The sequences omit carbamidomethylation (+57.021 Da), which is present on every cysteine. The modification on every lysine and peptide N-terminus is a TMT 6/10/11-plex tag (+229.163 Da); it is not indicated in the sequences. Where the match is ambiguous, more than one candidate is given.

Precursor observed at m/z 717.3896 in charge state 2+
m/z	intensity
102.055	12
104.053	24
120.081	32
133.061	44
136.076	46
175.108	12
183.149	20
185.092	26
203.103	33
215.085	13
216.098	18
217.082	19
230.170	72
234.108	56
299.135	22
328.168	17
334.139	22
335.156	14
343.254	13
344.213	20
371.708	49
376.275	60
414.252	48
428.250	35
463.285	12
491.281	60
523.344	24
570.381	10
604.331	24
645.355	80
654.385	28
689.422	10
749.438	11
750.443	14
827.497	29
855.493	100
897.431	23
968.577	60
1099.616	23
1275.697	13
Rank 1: NFPGPILMTTN (confidence 0.99)
Molecular formula: C62[13C]4H105N14[15N]O18S; Theoretical neutral mass: 1432.7587 Da; Matched intensity: 59%; Bond coverage: 8 of 10; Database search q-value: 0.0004; Neutral mass: 1432.765 Da; Order not fixed by the main ion series: P3-G4, P5-I6
Fragment assignments: imm(M) 104.05 | imm(F) 120.08 | y1+ 133.06 | int(TT-CO) 175.11 | int(TT-H2O) 185.09 | int(TT) 203.10 | y2-H2O+ 216.10 | y2-NH3+ 217.08 | intact tag 230.17 | y2+ 234.11 | y3+ 335.16 | b1+ 344.21 | a2+ 463.29 | b2+ 491.28 | b4+ 645.36 | a6+ 827.50 | b6+ 855.49 | b7+ 968.58 | b8+ 1099.62

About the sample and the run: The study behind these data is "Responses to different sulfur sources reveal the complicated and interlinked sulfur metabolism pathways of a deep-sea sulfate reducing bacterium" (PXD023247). Organism(s): Oceanidesulfovibrio marinus. Sample conditions: run type: fraction series; strain: CS1; material: cells. Digestion of the proteins employed trypsin. The instrument in this experiment was Q Exactive Plus; ions were fragmented by HCD.